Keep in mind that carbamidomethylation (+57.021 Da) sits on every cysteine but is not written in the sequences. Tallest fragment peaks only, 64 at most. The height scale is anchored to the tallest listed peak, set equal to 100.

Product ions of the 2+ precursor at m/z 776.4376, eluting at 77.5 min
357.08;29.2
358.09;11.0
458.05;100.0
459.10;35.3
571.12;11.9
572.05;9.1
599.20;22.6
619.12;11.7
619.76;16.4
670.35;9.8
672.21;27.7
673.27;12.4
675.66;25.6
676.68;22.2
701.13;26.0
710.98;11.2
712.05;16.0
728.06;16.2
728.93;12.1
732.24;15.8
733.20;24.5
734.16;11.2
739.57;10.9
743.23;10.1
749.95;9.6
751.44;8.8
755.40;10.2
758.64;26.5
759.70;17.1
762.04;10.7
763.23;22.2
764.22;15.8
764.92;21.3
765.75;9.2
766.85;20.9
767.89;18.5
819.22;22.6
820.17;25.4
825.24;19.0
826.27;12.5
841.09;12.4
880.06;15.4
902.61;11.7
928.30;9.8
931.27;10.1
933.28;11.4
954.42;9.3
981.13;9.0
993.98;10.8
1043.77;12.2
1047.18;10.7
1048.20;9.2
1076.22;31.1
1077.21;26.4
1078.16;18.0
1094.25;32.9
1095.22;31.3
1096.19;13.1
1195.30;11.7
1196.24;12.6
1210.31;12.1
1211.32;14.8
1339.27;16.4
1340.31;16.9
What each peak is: [(357.08, "y3"), (458.05, "y4"), (571.12, "y5"), (672.21, "y6"), (819.22, "y7"), (670.35, "y11++"), (733.20, "b6"), (1094.25, "b9"), (459.10, "y4 isotope"), (673.27, "y6 isotope"), (734.16, "b6 isotope")]
Possible identities:
#1 VLEYDIFTITPIK: high, 99%
Theoretical neutral mass: 1550.8596 Da; Mass error: +0.7 ppm; Share of listed intensity explained: 28%; Residues the ladder does not order: V1-L2, E3-I6, P11-K13

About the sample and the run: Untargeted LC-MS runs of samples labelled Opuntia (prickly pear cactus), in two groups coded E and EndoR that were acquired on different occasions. Protease: trypsin. Fragmentation = CID. Low-resolution MS/MS; allow 0.5 m/z on fragment masses.